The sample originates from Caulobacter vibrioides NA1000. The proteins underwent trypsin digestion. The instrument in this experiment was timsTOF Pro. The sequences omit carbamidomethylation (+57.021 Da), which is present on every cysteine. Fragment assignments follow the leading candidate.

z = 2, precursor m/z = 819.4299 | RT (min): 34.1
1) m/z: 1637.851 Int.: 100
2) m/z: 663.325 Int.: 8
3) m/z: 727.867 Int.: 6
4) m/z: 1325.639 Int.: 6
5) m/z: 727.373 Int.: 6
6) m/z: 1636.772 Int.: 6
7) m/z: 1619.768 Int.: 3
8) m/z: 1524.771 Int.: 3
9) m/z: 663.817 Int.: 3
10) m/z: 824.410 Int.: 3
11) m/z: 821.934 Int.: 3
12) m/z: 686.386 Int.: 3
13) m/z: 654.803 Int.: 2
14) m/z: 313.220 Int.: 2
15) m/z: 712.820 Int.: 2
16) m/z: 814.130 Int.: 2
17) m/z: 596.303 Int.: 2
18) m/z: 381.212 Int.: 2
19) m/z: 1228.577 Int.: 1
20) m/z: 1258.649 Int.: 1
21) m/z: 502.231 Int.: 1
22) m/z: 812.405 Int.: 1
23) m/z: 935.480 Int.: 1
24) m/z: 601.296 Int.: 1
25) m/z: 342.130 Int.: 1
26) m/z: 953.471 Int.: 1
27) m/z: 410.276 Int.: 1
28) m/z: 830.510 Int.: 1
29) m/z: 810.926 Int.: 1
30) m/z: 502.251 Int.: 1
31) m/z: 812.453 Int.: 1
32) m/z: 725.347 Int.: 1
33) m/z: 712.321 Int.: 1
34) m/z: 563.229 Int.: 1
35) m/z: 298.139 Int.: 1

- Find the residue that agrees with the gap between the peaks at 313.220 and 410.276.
  Measured gap 97.056 versus residue mass 97.053: a match to proline (P).

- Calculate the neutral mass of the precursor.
  1636.845 Da, from (m/z − 1.00728) × 2.

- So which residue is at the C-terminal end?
  The residue is lysine (K).

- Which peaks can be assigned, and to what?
  y3 +FSK 381.212, y5 +SQ 596.303, y6 +E 725.347, y7 +V 824.410, y10 +FEQ 1228.577, y11 +P 1325.639, y11^2+ 663.325, y12^2+ +K 727.373, y13 +A 1524.771, b3 +LAK 313.220, b4 +P 410.276, b6 +FE 686.386, y11-NH3^2+ 654.803, prec-NH3^2+ 810.926, prec 1637.851, internal PFEQ 502.231, internal PFEQV 601.296

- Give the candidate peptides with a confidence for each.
  LAKPFEQVESQFSK (prob. 99%)

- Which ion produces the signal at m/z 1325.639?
  Ion y11 is the peak at m/z 1325.639: the last 11 residues (PFEQVESQFSK), charge 1+.

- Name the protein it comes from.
  Non-motile and phage-resistance protein (pleC, P37894), residues 774 to 787.

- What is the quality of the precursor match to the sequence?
  The computed m/z is 819.4303; the error is therefore -0.5 ppm.

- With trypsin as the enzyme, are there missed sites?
  Count: 0.